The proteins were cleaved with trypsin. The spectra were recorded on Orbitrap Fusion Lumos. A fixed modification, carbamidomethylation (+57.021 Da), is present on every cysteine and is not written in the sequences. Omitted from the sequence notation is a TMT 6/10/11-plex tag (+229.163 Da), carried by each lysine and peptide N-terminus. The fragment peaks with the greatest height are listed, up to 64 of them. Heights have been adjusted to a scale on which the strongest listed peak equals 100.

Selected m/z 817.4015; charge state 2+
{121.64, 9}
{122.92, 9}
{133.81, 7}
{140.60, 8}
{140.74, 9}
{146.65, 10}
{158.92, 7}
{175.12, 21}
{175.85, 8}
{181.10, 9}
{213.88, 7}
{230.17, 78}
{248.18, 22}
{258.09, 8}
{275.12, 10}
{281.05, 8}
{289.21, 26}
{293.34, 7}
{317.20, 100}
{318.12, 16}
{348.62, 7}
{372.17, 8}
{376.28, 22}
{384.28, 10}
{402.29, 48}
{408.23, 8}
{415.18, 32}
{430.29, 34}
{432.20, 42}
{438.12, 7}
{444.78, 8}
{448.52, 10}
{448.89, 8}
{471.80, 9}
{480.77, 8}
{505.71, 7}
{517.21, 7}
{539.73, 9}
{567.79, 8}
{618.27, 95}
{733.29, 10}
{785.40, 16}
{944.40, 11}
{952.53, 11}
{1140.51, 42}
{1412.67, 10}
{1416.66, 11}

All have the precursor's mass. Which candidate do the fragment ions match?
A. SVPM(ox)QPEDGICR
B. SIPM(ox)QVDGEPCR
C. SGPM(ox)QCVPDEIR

Candidate B.

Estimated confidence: secure, 99%
Peaks accounted for: 317.20 (b1), 618.27 (y5), 230.17 (tag ion), 402.29 (a2), 432.20 (y3), 1140.51 (y10-CH4SO), 430.29 (b2), 415.18 (y3-NH3), 289.21 (a1), 175.12 (y1), 785.40 (p-CH4SO(2+)), 318.12 (y2-NH3), 952.53 (b7-CH4SO), 733.29 (y6), 258.09 (internal PC)